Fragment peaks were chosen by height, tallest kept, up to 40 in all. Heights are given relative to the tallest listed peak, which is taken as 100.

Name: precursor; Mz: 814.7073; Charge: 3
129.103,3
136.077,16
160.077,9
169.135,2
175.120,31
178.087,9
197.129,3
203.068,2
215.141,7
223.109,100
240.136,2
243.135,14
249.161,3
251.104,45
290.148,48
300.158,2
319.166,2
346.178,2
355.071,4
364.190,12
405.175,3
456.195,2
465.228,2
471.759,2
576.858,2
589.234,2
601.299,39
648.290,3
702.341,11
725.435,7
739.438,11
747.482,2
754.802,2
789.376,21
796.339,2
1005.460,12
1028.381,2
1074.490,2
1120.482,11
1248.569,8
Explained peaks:
175.120: y1 +R
290.148: y2 +D
405.175: y3 +D
601.299: y5 +PV
702.341: y6 +T
789.376: y7 +S
1005.460: y9 +SE
1120.482: y10 +D
1248.569: y11 +K
251.104: b2 +SY
364.190: b3 +L
346.178: b3-H2O
223.109: a2
169.135: int PV-CO
197.129: int PV
203.068: int SD
215.141: int LE-CO
243.135: int LE
300.158: int LEG
136.077: immonium Y
First choice: SYLEGSSDNQLKDSESTPVDDR
Conf.: 99%
PTMs: none; Theoretical neutral mass: 2441.0830 Da; Precursor mass error: +7.0 ppm; Explained intensity: 84%; Source protein: Probable ATP-dependent RNA helicase DDX20 (DDX20, Q9UHI6); Organism: Homo sapiens; Observed mass: 2441.100 Da; Residues whose order the peaks leave open: S1-Y2, E4-L11, S14-E15, P18-V19

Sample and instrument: This sample is of Homo sapiens origin. Digestion protease: trypsin. Fragmentation: HCD.